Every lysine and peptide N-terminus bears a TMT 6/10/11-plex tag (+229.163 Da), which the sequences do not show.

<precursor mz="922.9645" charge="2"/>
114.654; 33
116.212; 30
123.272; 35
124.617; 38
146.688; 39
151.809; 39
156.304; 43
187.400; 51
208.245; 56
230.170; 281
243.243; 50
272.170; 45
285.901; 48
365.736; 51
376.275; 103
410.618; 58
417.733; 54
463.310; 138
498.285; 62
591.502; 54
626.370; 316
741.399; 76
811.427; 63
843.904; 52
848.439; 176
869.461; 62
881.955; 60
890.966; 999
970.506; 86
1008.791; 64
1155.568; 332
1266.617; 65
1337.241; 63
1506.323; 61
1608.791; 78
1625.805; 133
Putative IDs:
1. M(+15.99)GQQGQTQDYSK (0.99)
Mods: oxidation on M1
Elemental formula: C71[13C]8H127N19[15N]2O27S
Theoretical neutral mass: 1843.9140 Da
Precursor error: +0.2 ppm
Cleavages seen: 7 of 11
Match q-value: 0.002
Source protein: Far upstream element-binding protein 1 (FUBP1, A0A8C0MP25)
Species: Canis lupus
Measured neutral mass: 1843.914 Da
Order not shown by the fragments: M1-Q4, G5-Q6
Fragment annotation: 230.170 intact tag; 376.275 y(1)+; 463.310 y(2)+; 498.285 b(3)-CH4SO+; 626.370 y(3)+; 741.399 y(4)+; 811.427 b(6)-CH4SO+; 869.461 y(5)+; 890.966 precursor-CH4SO++; 970.506 y(6)+; 1155.568 y(8)+; 1266.617 y(9)-NH3+

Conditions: Sample: Canis lupus familiaris. Sample details: strain: MDCK-II. Protein digestion was performed with trypsin. Spectrometer: Orbitrap Fusion Lumos.